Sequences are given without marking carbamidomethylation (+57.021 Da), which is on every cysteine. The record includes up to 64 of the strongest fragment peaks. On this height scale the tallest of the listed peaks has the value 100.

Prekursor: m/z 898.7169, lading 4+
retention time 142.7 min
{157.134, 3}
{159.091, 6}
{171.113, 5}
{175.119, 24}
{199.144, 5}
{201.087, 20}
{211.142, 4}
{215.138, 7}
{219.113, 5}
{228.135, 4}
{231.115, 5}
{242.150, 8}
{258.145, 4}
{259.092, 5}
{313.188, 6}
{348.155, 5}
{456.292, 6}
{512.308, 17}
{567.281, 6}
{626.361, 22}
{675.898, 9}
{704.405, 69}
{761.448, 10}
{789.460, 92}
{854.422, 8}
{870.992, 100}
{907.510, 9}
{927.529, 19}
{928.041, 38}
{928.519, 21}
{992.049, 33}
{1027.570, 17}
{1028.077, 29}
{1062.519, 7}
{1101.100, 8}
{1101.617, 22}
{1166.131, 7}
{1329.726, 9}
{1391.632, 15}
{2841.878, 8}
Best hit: LSGMTGTALTEAEEFAEIYGLGVVEVPTNRPIAR (fairly high, 90%)
Modifications: none
Elemental formula: C158H255N41O52S
Calculated mass: 3590.8290 Da
Error: +2.6 ppm
Matched intensity: 78%
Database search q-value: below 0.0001
Observed mass: 3590.838 Da
Order not shown by the fragments: L1-G3, M4-E11, A12-E14, G20-L21, V24-E25, V26-R30, P31-A33
Peak labels: 175.119 -> y(1) +R, 456.292 -> y(4) +PIA, 512.308 -> y(9)^2+, 626.361 -> y(11)^2+ +VE, 675.898 -> y(12)^2+ +V, 704.405 -> y(13)^2+ +G, 789.460 -> y(15)^2+ +GL, 870.992 -> y(16)^2+ +Y, 927.529 -> y(17)^2+ +I, 992.049 -> y(18)^2+ +E, 1027.570 -> y(19)^2+ +A, 1101.100 -> y(20)^2+ +F, 258.145 -> b(3) +LSG, 1062.519 -> b(11), 1391.632 -> b(14) +AEE, 907.510 -> y(8)-NH3, 171.113 -> internal-GL, 199.144 -> internal-VV, 201.087 -> internal-EA, 211.142 -> internal-PI, 215.138 -> internal-LT, 219.113 -> internal-FA, 228.135 -> internal-GLG, 259.092 -> internal-EE, 348.155 -> internal-EFA, 1028.077 -> y(19)^2+ isotope

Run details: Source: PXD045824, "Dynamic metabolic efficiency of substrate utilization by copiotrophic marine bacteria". Species listed for the study: Alteromonas macleodii and Ruegeria pomeroyi DSS-3. The sample: strain: DSS-3; material: cells; medium: acetate. Digestion protease: trypsin. Instrument of acquisition: Orbitrap Fusion.